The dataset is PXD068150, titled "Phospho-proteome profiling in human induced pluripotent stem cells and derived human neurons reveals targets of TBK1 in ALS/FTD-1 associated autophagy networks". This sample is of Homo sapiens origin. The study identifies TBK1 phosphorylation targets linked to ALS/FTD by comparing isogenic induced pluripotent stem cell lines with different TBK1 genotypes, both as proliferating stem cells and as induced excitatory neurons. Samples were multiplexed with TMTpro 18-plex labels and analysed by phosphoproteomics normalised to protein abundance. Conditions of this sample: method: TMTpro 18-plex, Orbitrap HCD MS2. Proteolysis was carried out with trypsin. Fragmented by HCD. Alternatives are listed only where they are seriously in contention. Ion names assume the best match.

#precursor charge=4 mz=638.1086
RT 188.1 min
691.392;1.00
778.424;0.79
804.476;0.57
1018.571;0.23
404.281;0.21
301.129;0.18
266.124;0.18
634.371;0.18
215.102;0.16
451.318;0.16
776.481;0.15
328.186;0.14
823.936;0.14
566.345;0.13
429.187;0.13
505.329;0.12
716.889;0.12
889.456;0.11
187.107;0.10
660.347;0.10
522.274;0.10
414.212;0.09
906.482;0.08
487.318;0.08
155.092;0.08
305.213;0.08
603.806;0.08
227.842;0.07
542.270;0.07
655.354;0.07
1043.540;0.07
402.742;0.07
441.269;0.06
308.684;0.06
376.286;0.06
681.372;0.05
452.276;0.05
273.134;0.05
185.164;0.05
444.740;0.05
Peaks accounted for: 451.318 y(1) +K[TMTpro], 566.345 y(2) +D, 681.372 y(3) +D, 778.424 y(4) +P, 906.482 y(5) +Q, 1043.540 y(6) +H, 522.274 y(6)++, 603.806 y(7)++ +Y, 660.347 y(8)++ +L, 716.889 y(9)++ +I, 823.936 y(11)++ +DV, 404.281 b(1) +[TMTpro]-V, 505.329 b(2) +T, 634.371 b(3) +E, 691.392 b(4) +G, 804.476 b(5) +L, 1018.571 b(7) +VD, 889.456 y(5)-NH3, 444.740 y(5)-H2O++, 487.318 b(2)-H2O, 376.286 a(1), 776.481 a(5), 187.107 int(VD-CO), 215.102 int(VD), 266.124 int(HQ), 273.134 int(YH-CO), 301.129 int(YH), 328.186 int(LVD), 414.212 int(LYH), 429.187 int(YHQ), 441.269 int(DVIL), 542.270 int(LYHQ), 305.213 tag ion
ID: [TMTpro]-VTEGLVDVILYHQPDDK[TMTpro] [0.99]
PTMs: a TMTpro tag on the N-terminus and a TMTpro tag on K17 | Molecular formula: C103[13C]14H187N23[15N]4O35 | Calculated mass: 2548.4034 Da | Explained intensity: 93% | Cleavages seen: 16 of 16 | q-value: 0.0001 | Protein match: Heterogeneous nuclear ribonucleoprotein R (HNRNPR, O43390) | Precursor neutral mass: 2548.405 Da | Order taken from the database: none